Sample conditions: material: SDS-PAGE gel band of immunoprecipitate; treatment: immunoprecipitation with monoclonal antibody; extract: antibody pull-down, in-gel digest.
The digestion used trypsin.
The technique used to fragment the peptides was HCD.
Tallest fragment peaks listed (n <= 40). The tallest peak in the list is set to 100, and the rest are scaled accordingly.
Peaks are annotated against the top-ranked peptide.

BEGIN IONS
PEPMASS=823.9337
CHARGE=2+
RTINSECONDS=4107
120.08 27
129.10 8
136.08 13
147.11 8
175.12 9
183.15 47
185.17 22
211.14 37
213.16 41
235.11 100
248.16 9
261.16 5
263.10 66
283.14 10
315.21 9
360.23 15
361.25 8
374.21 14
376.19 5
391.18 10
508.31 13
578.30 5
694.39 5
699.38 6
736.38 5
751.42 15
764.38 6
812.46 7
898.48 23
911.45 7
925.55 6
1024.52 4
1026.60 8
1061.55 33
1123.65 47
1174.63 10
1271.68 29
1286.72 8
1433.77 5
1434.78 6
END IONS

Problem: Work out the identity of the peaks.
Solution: Imm-F (120.08), y1-H2O (129.10), Imm-Y (136.08), y1 (147.11), int. LP-CO (183.15), int. LP (211.14), a2 (235.11), y2 (248.16), int. FL (261.16), b2 (263.10), y3 (361.25), int. PLY (374.21), b3 (376.19), int. FGW (391.18), y4 (508.31), int. PLYFG (578.30), y5 (694.39), y6 (751.42), int. PLYFGW (764.38), y7 (898.48), y8 (1061.55), y9 (1174.63), y10 (1271.68)

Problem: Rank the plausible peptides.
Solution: DFLPLYFGWFLTK
Confidence: 0.99
Runners-up: -
Probably co-isolated: VLFYPTLLYTLFR, 2+, precursor 823.47. Ions: y1 (175.12), b2 (213.16), b3 (360.23), y5 (699.38), y6 (812.46), y7 (925.55), y8 (1026.60), y9 (1123.65), y10 (1286.72)